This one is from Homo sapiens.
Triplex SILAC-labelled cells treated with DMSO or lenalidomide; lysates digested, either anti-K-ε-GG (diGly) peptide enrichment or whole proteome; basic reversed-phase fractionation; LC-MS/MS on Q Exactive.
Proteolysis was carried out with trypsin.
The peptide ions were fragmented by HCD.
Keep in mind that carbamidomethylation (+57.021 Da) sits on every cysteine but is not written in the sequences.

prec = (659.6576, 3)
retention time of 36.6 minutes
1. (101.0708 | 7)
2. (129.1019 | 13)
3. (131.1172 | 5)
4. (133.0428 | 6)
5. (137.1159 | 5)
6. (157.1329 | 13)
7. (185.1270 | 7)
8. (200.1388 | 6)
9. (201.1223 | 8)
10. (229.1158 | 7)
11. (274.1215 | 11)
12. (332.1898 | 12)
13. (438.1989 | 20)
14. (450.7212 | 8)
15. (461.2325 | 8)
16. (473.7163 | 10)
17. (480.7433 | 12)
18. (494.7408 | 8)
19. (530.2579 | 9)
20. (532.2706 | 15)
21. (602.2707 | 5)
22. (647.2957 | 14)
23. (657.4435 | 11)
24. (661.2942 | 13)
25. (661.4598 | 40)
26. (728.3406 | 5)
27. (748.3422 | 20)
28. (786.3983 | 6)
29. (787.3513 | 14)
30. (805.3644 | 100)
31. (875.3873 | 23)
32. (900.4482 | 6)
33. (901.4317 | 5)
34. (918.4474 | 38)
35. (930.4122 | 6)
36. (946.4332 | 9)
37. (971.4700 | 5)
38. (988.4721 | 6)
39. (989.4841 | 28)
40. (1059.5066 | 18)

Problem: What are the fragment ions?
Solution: {"y3 +GQK": 332.1898, "y4 +E": 461.2325, "y5 +A": 532.2706, "y6 +D": 647.2957, "y7 +T": 748.3422, "y8 +G": 805.3644, "y9 +L": 918.4474, "y10 +A": 989.4841, "b2 +LC": 274.1215, "b7": 875.3873, "b7 2+": 438.1989, "b8 +L": 988.4721, "b8 2+": 494.7408, "b9 +A": 1059.5066, "b9 2+": 530.2579, "y1-H2O": 129.1019, "y8-H2O": 787.3513, "y9-H2O 2+": 450.7212, "y10-H2O": 971.4700, "LA-CO internal": 157.1329, "LA internal": 185.1270, "DL-CO internal": 201.1223, "DL internal": 229.1158, "Q immonium": 101.0708, "C(cam) immonium": 133.0428}

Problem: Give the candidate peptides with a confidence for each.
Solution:
- LCKTEQDLALGTDAEGQK: near certain, 99%

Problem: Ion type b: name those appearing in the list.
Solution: b2, b7, b8 and b9.